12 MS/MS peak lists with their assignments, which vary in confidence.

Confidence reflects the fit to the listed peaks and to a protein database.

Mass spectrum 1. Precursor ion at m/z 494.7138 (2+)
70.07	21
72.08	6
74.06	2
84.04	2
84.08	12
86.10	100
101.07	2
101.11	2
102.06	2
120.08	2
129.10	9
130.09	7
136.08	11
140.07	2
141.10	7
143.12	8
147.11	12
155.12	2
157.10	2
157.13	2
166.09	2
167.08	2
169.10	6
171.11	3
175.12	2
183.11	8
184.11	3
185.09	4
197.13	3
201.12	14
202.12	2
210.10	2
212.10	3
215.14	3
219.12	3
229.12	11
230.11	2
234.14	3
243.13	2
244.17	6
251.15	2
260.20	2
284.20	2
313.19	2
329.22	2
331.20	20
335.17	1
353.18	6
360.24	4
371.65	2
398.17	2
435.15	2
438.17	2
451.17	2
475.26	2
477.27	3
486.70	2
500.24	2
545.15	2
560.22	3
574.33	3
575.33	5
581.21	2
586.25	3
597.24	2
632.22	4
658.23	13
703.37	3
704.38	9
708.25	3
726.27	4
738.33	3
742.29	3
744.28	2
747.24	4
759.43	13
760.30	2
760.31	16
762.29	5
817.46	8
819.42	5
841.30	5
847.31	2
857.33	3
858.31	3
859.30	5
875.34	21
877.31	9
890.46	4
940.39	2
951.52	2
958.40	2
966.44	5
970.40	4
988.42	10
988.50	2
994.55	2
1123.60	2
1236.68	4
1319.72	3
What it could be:
#1 LDYEDPSK plus a sodium ion in place of a proton (+21.982 Da), site not determined, probability 0.90
Peaks accounted for: 70.07 = imm(P) | 84.08 = imm(K-NH3) | 86.10 = imm(L/I) | 101.11 = imm(K) | 129.10 = y1-H2O | 130.09 = y1-NH3 | 136.08 = imm(Y) | 147.11 = y1 | 157.10 = internal-PS-CO | 167.08 = internal-PS-H2O | 185.09 = internal-PS | 201.12 = a2 | 229.12 = b2 | 234.14 = y2 | 313.19 = y3-H2O | 331.20 = y3 | 371.65 = y6-H2O^2 | 438.17 = y7^2 | 545.15 = internal-DYE(na)D | 597.24 = y5 | 658.23 = b5 | 742.29 = y6-H2O | 760.31 = y6 | 857.33 = y7-H2O | 858.31 = y7-NH3 | 875.34 = y7 | 988.42 = prec

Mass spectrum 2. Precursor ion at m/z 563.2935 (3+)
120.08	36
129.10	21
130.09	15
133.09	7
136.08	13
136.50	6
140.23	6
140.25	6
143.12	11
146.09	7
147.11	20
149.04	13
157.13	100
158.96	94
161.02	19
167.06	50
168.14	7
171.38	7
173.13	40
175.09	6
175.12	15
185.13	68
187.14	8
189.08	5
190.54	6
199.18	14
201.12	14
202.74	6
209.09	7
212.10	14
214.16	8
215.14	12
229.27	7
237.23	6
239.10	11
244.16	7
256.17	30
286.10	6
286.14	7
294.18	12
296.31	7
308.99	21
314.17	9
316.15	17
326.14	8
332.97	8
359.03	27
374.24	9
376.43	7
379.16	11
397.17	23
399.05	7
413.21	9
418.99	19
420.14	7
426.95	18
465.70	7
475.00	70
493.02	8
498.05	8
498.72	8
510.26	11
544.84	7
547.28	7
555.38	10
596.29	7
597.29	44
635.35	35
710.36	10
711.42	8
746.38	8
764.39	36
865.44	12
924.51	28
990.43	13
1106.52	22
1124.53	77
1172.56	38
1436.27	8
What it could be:
#1 ALAIEPNNTEAW(kyn)NLK, probability 0.90
Peaks accounted for: 129.10 = y1-H2O | 130.09 = y1-NH3 | 147.11 = y1 | 157.13 = a2 | 185.13 = b2 | 256.17 = b3 | 314.17 = internal-AIE | 326.14 = internal-PNN | 374.24 = y3 | 547.28 = y4-NH3 | 635.35 = y5 | 746.38 = y6-H2O | 764.39 = y6 | 865.44 = y7 | 1172.56 = y10-H2O

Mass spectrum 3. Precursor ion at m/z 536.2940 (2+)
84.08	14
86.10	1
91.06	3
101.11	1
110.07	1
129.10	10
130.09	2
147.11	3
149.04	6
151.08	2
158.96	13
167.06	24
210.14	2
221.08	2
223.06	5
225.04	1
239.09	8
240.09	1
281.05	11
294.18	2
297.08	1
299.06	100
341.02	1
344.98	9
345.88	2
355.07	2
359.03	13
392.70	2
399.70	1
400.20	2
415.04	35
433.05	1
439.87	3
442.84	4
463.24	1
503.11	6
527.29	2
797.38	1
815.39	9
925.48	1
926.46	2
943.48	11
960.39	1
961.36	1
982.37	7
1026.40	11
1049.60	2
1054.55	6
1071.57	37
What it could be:
#1 KKQEEIFK plus a sodium ion in place of a proton (+21.982 Da), site not determined, probability 0.40
Peaks accounted for: 84.08 = imm(K-NH3) | 86.10 = imm(L/I) | 101.11 = a1 | 129.10 = y1-H2O | 130.09 = y1-NH3 | 147.11 = y1 | 294.18 = y2 | 463.24 = b7^2 | 527.29 = prec-H2O^2 | 797.38 = y6-H2O | 815.39 = y6 | 925.48 = b7 | 926.46 = y7-NH3 | 943.48 = y7

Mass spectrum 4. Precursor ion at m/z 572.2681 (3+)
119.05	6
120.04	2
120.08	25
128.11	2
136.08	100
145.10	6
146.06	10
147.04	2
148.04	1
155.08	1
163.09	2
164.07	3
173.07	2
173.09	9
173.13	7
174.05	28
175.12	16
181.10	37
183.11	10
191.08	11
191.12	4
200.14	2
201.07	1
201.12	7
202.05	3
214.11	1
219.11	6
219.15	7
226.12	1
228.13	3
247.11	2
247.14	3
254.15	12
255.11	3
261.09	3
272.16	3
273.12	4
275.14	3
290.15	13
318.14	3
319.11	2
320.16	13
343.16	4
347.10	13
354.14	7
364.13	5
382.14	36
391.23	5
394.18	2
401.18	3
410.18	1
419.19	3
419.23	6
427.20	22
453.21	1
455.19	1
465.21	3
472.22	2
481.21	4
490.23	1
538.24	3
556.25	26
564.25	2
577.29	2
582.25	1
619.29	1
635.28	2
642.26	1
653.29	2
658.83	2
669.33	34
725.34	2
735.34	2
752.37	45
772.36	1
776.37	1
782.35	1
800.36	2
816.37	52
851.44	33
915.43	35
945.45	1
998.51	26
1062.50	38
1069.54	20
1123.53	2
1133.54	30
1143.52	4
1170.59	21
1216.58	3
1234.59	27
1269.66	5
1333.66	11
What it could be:
#1 YW(diox)VTAFVM(ox)LEHDR, probability 0.90
Peaks accounted for: 120.08 = imm(F) | 136.08 = imm(Y) | 145.10 = internal-TA-CO | 155.08 = internal-TA-H2O | 173.09 = internal-TA | 173.13 = internal-VT-CO | 175.12 = y1 | 183.11 = internal-VT-H2O | 191.12 = internal-AF-CO | 201.12 = internal-VT | 214.11 = y3^2 | 219.11 = internal-AF | 219.15 = internal-FV-CO | 247.11 = internal-VM(ox) | 247.14 = internal-FV | 254.15 = internal-VTA-H2O | 272.16 = internal-VTA | 273.12 = y2-NH3 | 290.15 = y2 | 318.14 = internal-W(diox)V | 320.16 = internal-TAF | 354.14 = a2 | 364.13 = b2-H2O | 382.14 = b2 | 394.18 = internal-FVM(ox) | 401.18 = internal-W(diox)VT-H2O | 410.18 = y3-NH3 | 419.19 = internal-W(diox)VT | 419.23 = internal-VTAF | 427.20 = y3 | 453.21 = a3 | 465.21 = internal-AFVM(ox) | 481.21 = b3 | 490.23 = internal-W(diox)VTA | 538.24 = y4-H2O | 556.25 = y4 | 564.25 = b4-H2O | 582.25 = b4 | 635.28 = b5-H2O | 653.29 = b5 | 669.33 = y5 | 752.37 = y6-CH4SO | 772.36 = a6 | 776.37 = y12^2 | 782.35 = b6-H2O | 800.36 = b6 | 816.37 = y6 | 851.44 = y7-CH4SO | 915.43 = y7 | 998.51 = y8-CH4SO | 1062.50 = y8 | 1069.54 = y9-CH4SO | 1133.54 = y9 | 1170.59 = y10-CH4SO | 1216.58 = y10-H2O | 1234.59 = y10 | 1269.66 = y11-CH4SO | 1333.66 = y11

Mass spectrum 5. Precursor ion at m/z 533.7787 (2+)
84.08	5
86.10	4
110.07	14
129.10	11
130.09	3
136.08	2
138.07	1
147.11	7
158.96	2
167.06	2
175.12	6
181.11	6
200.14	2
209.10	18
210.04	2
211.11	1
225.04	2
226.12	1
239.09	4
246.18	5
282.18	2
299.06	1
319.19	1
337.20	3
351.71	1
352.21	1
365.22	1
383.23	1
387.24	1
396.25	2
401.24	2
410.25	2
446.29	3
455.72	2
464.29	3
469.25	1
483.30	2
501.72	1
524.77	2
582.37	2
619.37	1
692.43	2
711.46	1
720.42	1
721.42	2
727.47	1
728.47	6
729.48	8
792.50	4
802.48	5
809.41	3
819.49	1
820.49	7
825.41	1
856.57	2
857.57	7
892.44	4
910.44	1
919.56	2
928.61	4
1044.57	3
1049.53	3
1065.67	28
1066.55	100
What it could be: no peptide assigned

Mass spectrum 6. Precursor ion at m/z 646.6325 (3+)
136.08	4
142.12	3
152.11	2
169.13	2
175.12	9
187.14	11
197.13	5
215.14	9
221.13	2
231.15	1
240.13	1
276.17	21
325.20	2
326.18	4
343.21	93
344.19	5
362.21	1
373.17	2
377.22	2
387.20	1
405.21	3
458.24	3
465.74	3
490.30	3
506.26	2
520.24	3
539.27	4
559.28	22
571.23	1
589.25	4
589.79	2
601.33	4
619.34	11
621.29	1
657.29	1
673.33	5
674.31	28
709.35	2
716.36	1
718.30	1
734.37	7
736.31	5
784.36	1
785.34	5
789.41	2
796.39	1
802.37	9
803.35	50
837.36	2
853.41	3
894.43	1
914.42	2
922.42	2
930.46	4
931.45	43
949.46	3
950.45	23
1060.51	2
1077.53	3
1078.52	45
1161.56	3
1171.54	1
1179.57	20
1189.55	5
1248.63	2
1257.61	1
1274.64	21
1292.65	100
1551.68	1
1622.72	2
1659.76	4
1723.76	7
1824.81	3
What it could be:
#1 LTTAQQEGAYGSGTSM(ox)VAK with a sodium ion in place of a proton (+21.982 Da) (unlocalised), probability 0.40
Peaks accounted for: 136.08 = imm(Y) | 187.14 = a2 | 197.13 = b2-H2O | 215.14 = b2 | 709.35 = y7 | 789.41 = y9-CH4SO | 796.39 = y8 | 803.35 = y16-NH3^2 | 853.41 = y9 | 894.43 = a9 | 922.42 = b9 | 1551.68 = y15 | 1622.72 = y16 | 1659.76 = y17-CH4SO | 1723.76 = y17 | 1824.81 = y18

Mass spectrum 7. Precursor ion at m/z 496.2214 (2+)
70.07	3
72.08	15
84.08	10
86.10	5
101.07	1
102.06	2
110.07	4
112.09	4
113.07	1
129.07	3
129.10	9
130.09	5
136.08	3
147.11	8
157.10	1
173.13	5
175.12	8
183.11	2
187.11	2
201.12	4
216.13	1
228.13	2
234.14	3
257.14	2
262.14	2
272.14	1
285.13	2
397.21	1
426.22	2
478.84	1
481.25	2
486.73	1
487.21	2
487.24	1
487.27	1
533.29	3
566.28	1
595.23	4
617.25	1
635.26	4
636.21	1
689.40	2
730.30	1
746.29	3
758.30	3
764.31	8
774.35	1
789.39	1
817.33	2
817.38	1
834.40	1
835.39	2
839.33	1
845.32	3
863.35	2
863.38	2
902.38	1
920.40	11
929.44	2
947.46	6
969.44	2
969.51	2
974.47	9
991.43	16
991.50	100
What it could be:
#1 AGVESEYSK with a sodium ion in place of a proton (+21.982 Da); the site is not settled, probability 0.90
Peaks accounted for: 72.08 = imm(V) | 84.08 = imm(K-NH3) | 101.07 = a2 | 102.06 = imm(E) | 129.07 = b2 | 129.10 = y1-H2O | 130.09 = y1-NH3 | 136.08 = imm(Y) | 147.11 = y1 | 216.13 = y2-H2O | 228.13 = b3 | 234.14 = y2 | 397.21 = y3 | 487.21 = prec-H2O^2 | 595.23 = b6 | 617.25 = y5-H2O | 635.26 = y5 | 730.30 = a7 | 746.29 = y6-H2O | 758.30 = b7 | 764.31 = y6 | 817.33 = a8 | 845.32 = b8 | 863.38 = y7 | 902.38 = y8-H2O | 920.40 = y8 | 991.43 = prec

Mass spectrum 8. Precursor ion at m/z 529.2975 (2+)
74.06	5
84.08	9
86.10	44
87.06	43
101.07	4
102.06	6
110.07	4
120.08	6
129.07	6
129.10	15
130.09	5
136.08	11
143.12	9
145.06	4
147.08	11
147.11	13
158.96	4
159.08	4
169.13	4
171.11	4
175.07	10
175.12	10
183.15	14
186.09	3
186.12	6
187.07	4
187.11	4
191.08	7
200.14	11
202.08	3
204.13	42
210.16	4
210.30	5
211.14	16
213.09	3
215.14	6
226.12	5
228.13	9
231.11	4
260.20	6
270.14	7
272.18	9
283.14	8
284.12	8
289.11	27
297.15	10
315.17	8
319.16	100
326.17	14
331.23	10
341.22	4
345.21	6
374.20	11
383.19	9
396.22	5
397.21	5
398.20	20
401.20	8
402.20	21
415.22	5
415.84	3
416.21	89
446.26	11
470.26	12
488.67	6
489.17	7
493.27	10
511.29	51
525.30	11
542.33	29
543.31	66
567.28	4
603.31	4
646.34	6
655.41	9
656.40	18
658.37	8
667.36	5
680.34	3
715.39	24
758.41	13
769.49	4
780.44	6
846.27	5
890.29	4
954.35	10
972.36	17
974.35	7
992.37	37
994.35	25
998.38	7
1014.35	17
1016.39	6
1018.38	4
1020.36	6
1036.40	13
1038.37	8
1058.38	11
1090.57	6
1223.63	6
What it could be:
#1 SSNLIPN(deam)ALK, probability 0.99
Peaks accounted for: 84.08 = imm(K-NH3) | 86.10 = imm(L/I) | 87.06 = imm(N) | 129.10 = y1-H2O | 130.09 = y1-NH3 | 147.08 = a2 | 147.11 = y1 | 175.07 = b2 | 260.20 = y2 | 289.11 = b3 | 331.23 = y3 | 374.20 = a4 | 402.20 = b4 | 446.26 = y4 | 543.31 = y5 | 656.40 = y6 | 769.49 = y7

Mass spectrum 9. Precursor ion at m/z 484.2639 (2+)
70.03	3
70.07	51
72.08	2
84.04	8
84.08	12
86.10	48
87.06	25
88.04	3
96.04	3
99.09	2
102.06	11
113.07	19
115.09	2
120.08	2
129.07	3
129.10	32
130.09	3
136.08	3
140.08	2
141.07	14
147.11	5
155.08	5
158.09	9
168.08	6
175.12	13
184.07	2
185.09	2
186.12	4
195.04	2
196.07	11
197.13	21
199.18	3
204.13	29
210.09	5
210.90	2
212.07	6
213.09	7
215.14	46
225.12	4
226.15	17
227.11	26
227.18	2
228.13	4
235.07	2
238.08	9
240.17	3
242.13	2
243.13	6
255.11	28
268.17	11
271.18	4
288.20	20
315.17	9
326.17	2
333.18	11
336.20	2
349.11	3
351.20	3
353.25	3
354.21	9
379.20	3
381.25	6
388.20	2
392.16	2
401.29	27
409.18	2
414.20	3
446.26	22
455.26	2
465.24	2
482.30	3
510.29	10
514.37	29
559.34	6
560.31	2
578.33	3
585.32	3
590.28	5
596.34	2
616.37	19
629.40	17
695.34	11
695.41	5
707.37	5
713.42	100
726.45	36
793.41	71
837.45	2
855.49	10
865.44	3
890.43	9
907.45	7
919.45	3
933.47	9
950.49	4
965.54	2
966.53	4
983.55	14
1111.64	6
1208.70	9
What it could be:
#1 (+26)-NNPGILEGK, probability 0.85
Peaks accounted for: 70.07 = imm(P) | 84.04 = imm(E-H2O) | 84.08 = imm(K-NH3) | 86.10 = imm(L/I) | 87.06 = imm(N) | 102.06 = imm(E) | 113.07 = a1 | 129.10 = y1-H2O | 130.09 = y1-NH3 | 141.07 = b1 | 147.11 = y1 | 186.12 = y2-H2O | 204.13 = y2 | 227.11 = a2 | 238.08 = b2-NH3 | 255.11 = b2 | 268.17 = internal-PGI | 315.17 = y3-H2O | 333.18 = y3 | 381.25 = internal-PGIL | 392.16 = b4-NH3 | 409.18 = b4 | 446.26 = y4 | 510.29 = internal-PGILE | 559.34 = y5 | 616.37 = y6 | 695.41 = y7-H2O | 713.42 = y7

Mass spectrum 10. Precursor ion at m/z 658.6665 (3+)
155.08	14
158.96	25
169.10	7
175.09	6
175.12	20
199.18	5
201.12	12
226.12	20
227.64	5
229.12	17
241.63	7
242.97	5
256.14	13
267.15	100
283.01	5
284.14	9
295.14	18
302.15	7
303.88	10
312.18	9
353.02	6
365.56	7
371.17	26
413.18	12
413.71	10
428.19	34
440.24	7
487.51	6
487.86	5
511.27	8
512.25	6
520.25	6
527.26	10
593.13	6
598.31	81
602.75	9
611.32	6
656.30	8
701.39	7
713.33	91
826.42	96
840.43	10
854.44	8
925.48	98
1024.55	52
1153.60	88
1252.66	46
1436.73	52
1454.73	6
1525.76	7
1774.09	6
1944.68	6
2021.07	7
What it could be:
#1 FFGPAW(ox)VEVVIDSAQHR, probability 0.85
Peaks accounted for: 155.08 = internal-GP | 169.10 = internal-PA | 175.12 = y1 | 201.12 = internal-VE-CO | 226.12 = internal-GPA | 229.12 = internal-VE | 267.15 = a2 | 295.14 = b2 | 302.15 = internal-W(ox)V | 312.18 = y2 | 371.17 = internal-PAW(ox) | 413.71 = y7^2 | 428.19 = internal-GPAW(ox) | 440.24 = y3 | 511.27 = y4 | 520.25 = b5 | 598.31 = y5 | 713.33 = y6 | 826.42 = y7 | 840.43 = y15^2 | 925.48 = y8 | 1024.55 = y9 | 1153.60 = y10 | 1252.66 = y11 | 1436.73 = y12-H2O | 1454.73 = y12 | 1525.76 = y13

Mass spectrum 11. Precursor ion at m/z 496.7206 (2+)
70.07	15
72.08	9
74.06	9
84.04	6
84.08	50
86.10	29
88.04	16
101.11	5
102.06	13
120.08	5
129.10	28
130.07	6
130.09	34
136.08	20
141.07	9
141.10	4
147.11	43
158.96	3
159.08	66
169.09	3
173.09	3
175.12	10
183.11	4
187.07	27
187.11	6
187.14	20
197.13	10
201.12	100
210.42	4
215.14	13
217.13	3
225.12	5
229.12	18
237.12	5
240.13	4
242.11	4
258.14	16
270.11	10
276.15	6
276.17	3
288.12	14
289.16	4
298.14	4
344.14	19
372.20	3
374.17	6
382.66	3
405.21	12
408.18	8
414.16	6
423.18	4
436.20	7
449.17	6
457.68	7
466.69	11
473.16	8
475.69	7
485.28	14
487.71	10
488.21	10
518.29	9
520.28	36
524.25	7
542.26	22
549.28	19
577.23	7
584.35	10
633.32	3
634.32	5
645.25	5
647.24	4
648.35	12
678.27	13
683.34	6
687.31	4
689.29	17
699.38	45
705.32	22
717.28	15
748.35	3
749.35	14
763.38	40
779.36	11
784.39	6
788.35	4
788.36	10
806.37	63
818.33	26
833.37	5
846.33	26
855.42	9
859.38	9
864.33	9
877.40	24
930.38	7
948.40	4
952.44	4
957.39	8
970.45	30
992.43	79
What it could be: unassigned

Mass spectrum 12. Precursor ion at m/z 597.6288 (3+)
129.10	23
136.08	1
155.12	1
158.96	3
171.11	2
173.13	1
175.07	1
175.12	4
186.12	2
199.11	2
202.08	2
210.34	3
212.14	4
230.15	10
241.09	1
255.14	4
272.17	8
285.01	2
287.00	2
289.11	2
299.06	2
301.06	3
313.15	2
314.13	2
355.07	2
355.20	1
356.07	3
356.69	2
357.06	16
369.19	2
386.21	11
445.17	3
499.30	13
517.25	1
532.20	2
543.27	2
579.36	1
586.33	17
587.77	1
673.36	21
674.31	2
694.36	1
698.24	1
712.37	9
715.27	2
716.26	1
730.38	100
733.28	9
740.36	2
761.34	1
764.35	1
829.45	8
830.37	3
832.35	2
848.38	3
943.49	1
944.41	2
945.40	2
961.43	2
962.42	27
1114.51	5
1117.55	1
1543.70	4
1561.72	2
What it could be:
#1 TKPTN(deam)MSSNVGSSINPR, probability 0.95
Peaks accounted for: 171.11 = internal-PT-CO | 175.07 = internal-SS | 175.12 = y1 | 199.11 = internal-PT | 202.08 = internal-SN | 212.14 = b2-H2O | 230.15 = b2 | 255.14 = y2-NH3 | 272.17 = y2 | 289.11 = internal-SSN | 314.13 = internal-PTN(deam) | 356.69 = y7-H2O^2 | 369.19 = y3-NH3 | 386.21 = y3 | 445.17 = internal-PTN(deam)M | 499.30 = y4 | 532.20 = internal-PTN(deam)MS | 543.27 = b5 | 586.33 = y5 | 673.36 = y6 | 712.37 = y7-H2O | 730.38 = y7 | 761.34 = b7 | 829.45 = y8 | 830.37 = b8-H2O | 848.38 = b8 | 943.49 = y9 | 944.41 = b9-H2O | 945.40 = b9-NH3 | 962.42 = b9 | 1117.55 = y11 | 1561.72 = y15

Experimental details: Sample species: Candidatus Nitrosocaldus cavascurensis. The study investigates the subunit composition of the archaeal ammonia monooxygenase (AMO) complex using blue-native PAGE complexome profiling of membrane protein complexes. This dataset covers the thermophilic ammonia-oxidizing archaeon Nitrosocaldus cavascurensis, grown as a bioreactor batch culture; selected gel bands from one membrane preparation were analysed by mass spectrometry. The protein sample was treated with trypsin for digestion. Instrument used: Q Exactive HF. Where isotope peaks gave a fragment's charge, it was converted to its singly charged m/z.